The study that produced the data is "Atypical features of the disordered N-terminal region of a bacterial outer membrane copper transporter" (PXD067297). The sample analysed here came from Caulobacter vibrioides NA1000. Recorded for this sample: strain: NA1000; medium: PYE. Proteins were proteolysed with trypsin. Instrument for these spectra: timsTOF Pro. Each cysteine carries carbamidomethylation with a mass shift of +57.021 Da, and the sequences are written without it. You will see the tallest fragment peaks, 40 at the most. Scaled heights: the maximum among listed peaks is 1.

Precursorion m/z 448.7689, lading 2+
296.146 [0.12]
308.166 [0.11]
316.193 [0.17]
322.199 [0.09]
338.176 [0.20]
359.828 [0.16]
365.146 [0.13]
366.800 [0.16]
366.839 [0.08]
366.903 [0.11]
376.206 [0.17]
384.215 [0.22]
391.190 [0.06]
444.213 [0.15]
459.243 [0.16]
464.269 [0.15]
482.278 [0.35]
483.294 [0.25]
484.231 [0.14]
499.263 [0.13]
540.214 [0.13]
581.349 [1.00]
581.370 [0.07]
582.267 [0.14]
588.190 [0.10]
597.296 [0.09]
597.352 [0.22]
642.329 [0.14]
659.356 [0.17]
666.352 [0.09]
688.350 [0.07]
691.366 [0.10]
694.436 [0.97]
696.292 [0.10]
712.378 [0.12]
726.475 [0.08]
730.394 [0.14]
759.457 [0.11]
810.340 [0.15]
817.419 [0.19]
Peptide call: TTLVVAHR
Conf.: fairly high, 85%
Modified residues: none
Calculated monoisotopic mass: 895.5240 Da
Precursor mass error: -0.8 ppm
Intensity explained: 34%
Bond coverage: 3 of 7
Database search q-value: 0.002
Species: Caulobacter vibrioides
Precursor neutral mass: 895.523 Da
Order taken from the database: V5-R8
Fragment assignments:
b3: 316.193
y4: 482.278
y5: 581.349
y6: 694.436